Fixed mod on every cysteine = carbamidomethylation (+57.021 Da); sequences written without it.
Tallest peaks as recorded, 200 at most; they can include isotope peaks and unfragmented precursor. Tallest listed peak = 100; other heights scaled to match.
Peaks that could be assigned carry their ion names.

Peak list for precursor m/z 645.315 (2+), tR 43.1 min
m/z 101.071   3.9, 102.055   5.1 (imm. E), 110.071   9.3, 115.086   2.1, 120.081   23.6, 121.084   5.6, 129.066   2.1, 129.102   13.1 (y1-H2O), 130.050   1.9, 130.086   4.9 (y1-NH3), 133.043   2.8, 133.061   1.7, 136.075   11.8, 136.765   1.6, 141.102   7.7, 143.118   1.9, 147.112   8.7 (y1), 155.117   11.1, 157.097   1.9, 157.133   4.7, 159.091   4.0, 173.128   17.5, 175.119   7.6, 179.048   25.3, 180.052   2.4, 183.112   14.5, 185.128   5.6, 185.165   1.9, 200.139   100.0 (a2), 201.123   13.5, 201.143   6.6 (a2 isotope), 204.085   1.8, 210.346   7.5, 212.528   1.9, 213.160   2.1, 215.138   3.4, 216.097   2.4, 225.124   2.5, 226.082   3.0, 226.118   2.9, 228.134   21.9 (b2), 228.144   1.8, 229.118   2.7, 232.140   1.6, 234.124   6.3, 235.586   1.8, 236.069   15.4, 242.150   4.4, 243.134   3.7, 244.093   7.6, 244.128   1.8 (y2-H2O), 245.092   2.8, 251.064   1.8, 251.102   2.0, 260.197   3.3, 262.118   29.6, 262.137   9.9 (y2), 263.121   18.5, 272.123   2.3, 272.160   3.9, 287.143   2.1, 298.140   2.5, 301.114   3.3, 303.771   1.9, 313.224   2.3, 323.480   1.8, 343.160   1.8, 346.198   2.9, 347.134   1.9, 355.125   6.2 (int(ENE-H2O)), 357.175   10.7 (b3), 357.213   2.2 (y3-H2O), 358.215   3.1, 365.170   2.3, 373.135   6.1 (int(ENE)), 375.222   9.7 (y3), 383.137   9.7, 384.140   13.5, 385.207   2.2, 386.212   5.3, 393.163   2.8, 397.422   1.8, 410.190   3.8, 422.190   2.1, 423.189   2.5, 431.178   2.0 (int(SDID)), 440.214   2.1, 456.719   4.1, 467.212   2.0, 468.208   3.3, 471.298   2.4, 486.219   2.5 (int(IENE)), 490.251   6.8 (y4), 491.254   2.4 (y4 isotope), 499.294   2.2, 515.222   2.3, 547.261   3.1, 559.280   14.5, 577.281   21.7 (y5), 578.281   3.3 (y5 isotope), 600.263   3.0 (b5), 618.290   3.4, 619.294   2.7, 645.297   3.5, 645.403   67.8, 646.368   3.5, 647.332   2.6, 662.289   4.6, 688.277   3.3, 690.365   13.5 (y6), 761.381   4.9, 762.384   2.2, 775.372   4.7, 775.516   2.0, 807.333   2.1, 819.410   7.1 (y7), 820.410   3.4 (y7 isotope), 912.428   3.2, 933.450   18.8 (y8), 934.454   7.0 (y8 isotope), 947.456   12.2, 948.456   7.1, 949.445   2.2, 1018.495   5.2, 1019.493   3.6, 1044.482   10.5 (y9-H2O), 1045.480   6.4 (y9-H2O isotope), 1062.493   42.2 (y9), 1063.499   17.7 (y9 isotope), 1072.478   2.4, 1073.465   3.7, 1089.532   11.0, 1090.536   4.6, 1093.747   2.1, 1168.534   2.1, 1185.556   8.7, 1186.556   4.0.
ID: NIENEISDIDK
Confidence: 0.99
Molecular formula: C53H88N14O23; Intensity explained: 38%; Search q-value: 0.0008; Order not shown by the fragments: N1-I2
Probable co-eluting peptide: YDVHIDWEGR, 2+, precursor 645.30. Ions: y1 175.119, y2 232.140, b4 515.222, y4 547.261, y5 662.289, y6 775.372, y7 912.428

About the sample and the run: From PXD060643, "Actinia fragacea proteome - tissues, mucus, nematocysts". The analysed material came from Actinia fragacea. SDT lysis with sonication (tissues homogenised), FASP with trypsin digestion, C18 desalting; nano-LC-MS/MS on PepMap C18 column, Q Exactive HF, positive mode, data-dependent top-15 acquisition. Cleavage enzyme: trypsin. Mass spectrometer: Q Exactive HF.